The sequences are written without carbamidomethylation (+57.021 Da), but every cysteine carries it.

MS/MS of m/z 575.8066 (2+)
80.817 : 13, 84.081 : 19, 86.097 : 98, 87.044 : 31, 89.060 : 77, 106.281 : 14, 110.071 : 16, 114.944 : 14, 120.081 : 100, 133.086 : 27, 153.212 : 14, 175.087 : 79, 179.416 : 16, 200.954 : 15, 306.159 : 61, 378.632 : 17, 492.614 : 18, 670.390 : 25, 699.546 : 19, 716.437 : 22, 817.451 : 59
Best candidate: FWFDLAVPR
Chance of being right: 90%
PTMs: none
Chemical formula: C58H79N13O12
Mass error: +1.3 ppm
Intensity explained: 46%
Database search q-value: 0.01
Protein match: Glutamyl-tRNA reductase (hemA, P56125)
Location: 287-295
Protein's organism: Helicobacter pylori
Order taken from the database: F1-W2, D4-R9
Assignments:
  670.390 y6
  817.451 y7 +F
  306.159 a2
  86.097 immonium L/I
  120.081 immonium F

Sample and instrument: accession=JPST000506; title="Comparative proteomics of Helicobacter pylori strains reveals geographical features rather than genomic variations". Sample details: organism: Helicobacter pylori. Cleavage enzyme: trypsin.